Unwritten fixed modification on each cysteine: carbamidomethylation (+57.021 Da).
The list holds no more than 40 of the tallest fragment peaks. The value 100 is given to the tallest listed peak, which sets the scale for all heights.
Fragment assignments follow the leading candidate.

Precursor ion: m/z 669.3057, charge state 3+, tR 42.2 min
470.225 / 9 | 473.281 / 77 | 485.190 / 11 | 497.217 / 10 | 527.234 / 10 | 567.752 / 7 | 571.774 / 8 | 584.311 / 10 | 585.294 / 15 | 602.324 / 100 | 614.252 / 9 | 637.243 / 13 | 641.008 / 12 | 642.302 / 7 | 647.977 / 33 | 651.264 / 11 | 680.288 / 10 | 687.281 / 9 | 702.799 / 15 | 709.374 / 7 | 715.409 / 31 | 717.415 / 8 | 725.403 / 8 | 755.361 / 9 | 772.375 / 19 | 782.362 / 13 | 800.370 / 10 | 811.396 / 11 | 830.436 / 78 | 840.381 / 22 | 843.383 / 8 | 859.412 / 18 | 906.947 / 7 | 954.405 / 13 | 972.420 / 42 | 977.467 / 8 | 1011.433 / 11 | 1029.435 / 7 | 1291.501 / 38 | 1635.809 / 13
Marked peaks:
  473.28 y4
  602.32 y5 +E
  715.41 y6 +L
  830.44 y7 +D
  977.47 y8 +M[+15.9949]
  687.28 b6
  800.37 b7 +L
  972.42 b9 +GD
  1029.44 b10 +G
  1291.50 b12 +M[+15.9949]D
  702.80 b13 2+ +L
  584.31 y5-H2O
  585.29 y5-NH3
  485.19 b4-H2O
  782.36 b7-H2O
  954.41 b9-H2O
  1011.43 b10-H2O
  637.24 b12-H2O 2+
  772.38 a7
  647.98 p-CH4SO 3+
  470.23 internal-PSLGD
Sequence: ECGRPSLGDGM[+15.9949]DLEGLQR, 0.90
Formula: C79H132N26O31S2 | Calculated mass: 2004.8993 Da | Backbone bonds with an ion: 8 of 17 | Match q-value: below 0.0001

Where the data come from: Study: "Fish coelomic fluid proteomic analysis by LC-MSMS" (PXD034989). Digestion: trypsin. These spectra were measured on timsTOF Pro.